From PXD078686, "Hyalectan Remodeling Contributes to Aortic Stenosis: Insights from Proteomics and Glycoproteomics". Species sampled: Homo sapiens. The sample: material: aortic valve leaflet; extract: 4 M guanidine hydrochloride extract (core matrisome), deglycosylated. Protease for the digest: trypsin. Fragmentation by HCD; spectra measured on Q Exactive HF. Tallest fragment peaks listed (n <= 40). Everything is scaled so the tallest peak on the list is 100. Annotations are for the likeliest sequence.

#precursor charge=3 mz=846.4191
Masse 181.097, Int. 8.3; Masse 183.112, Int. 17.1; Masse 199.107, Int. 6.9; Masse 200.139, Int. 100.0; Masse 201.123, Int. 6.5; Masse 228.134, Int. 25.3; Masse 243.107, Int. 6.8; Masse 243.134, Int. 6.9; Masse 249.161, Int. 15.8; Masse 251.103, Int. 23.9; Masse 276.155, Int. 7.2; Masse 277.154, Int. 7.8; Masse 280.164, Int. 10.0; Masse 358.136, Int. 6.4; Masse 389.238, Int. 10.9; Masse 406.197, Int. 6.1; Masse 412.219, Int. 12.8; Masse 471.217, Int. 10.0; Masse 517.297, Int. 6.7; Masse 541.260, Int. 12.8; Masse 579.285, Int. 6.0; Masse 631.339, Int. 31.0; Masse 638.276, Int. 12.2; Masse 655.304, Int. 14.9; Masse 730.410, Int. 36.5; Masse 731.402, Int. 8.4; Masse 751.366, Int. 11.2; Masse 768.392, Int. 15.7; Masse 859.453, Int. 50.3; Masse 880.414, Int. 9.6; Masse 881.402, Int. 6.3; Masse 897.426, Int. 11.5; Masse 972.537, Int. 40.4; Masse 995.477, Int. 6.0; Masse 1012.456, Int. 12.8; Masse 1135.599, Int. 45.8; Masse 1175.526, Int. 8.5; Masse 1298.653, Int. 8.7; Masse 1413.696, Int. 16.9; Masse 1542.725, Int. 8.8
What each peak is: 276.155 y2 | 389.238 y3 | 517.297 y4 | 631.339 y5 | 730.410 y6 | 859.453 y7 | 972.537 y8 | 1135.599 y9 | 1298.653 y10 | 1413.696 y11 | 1542.725 y12 | 228.134 b2 | 768.392 b7 | 751.366 b7-NH3 | 200.139 a2 | 181.097 internal-PT-H2O | 183.112 internal-TV-H2O | 199.107 internal-PT | 201.123 internal-TV | 243.107 internal-NQ | 243.134 internal-LE | 249.161 internal-YL-CO | 277.154 internal-YL | 358.136 internal-NEN | 406.197 internal-YLE | 412.219 internal-PTVN | 471.217 internal-NENL | 541.260 internal-PTVNE | 655.304 internal-PTVNEN
Leading candidate: NIPTVNENLEN(+0.98)YYLEVNQLEK (confidence 95%)
Modifications: deamidation on N11; Calculated monoisotopic mass: 2536.2333 Da; Explained intensity: 83%; Cleavages seen: 13 of 20; Protein: Lumican (LUM, P51884); Species: Homo sapiens; Residues whose order the peaks leave open: N1-I2, P3-E7, N8-L9, E20-K21